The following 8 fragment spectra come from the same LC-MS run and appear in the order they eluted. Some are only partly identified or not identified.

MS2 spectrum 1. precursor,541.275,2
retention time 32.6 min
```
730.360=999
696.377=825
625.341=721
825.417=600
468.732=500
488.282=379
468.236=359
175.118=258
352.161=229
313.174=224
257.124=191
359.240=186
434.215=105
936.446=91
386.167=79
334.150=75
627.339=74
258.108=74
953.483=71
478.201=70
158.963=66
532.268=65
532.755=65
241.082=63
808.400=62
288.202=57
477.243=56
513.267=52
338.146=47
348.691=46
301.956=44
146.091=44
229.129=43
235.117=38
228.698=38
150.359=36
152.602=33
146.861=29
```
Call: GAQEAHEAIR, 90%
PTMs: none
Share of listed intensity explained: 71%
Cleavages seen: 8 of 9
Order not fixed by the main ion series: G1-A2
Marked peaks: 696.377 = y6, 625.341 = y5, 825.417 = y7, 468.732 = y8-NH3²⁺, 488.282 = y4, 468.236 = y8-H2O²⁺, 175.118 = y1, 313.174 = y5²⁺, 257.124 = b3, 359.240 = y3, 936.446 = y8-NH3, 386.167 = b4, 258.108 = int QE, 953.483 = y8, 532.268 = p-H2O²⁺, 532.755 = p-NH3²⁺, 808.400 = y7-NH3, 288.202 = y2, 477.243 = y8²⁺, 338.146 = int EAH, 348.691 = y6²⁺, 229.129 = a3

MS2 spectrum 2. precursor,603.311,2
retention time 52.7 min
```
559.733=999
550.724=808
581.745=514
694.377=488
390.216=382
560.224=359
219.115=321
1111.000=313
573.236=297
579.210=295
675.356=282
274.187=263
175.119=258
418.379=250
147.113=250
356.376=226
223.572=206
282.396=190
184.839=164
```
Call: no peptide assigned

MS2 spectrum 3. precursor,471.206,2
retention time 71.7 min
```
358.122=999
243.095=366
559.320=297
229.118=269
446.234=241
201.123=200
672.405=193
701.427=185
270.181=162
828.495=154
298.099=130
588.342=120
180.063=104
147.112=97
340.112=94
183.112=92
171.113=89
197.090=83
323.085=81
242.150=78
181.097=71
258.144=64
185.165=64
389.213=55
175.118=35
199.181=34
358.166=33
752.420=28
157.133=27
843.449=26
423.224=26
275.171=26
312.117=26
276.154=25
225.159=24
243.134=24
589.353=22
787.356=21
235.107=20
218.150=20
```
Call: not identified
A peptide near this m/z would explain some peaks: IGVILGGGGAK (2+), giving 147.112 = y1, 171.113 = b2, 218.150 = y2, 270.181 = b3, 275.171 = y3, 389.213 = y5, 446.234 = y6, 559.320 = y7, 672.405 = y8, 828.495 = y10

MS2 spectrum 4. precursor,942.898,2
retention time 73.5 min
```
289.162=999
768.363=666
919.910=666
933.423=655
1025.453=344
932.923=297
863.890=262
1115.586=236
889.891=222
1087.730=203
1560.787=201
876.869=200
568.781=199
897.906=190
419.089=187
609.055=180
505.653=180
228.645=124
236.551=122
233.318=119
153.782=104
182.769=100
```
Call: no peptide assigned

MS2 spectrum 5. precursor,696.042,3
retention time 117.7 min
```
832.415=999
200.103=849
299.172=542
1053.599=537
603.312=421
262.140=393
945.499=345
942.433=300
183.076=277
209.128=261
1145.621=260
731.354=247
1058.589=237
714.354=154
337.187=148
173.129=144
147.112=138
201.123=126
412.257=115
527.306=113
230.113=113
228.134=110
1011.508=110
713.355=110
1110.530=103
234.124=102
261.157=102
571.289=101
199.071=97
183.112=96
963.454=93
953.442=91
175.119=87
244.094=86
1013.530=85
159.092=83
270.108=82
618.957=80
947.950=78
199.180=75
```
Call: unassigned

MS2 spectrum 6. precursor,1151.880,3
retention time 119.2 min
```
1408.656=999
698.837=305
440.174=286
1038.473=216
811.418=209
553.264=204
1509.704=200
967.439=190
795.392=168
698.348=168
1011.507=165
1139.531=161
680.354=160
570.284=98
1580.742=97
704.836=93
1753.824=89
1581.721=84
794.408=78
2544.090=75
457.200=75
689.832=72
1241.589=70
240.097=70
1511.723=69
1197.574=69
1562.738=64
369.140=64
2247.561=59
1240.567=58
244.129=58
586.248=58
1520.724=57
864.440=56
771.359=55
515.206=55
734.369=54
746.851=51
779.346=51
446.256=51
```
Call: no peptide assigned

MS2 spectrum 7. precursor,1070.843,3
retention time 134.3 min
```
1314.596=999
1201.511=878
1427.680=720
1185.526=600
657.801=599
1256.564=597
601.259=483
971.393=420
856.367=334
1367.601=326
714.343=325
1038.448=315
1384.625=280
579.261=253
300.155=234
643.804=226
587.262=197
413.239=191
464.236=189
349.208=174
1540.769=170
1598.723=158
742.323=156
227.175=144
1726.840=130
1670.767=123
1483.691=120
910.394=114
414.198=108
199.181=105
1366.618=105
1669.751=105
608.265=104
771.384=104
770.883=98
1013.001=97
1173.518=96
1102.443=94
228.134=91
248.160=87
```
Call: none found

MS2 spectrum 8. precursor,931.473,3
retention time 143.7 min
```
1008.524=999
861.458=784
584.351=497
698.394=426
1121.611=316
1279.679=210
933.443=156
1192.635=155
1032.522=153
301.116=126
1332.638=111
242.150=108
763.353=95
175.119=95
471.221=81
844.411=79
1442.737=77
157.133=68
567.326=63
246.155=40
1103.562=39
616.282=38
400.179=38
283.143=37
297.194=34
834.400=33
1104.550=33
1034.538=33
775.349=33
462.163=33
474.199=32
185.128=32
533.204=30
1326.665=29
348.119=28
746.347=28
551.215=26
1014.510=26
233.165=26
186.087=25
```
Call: no confident match

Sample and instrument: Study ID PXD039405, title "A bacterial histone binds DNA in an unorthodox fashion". Experimental condition: organism: Bdellovibrio bacteriovorus; material: cells; extract: whole cell extract; method: Q Exactive, HCD, 120 min gradient. The protein sample was treated with trypsin for digestion. Fragmentation: HCD.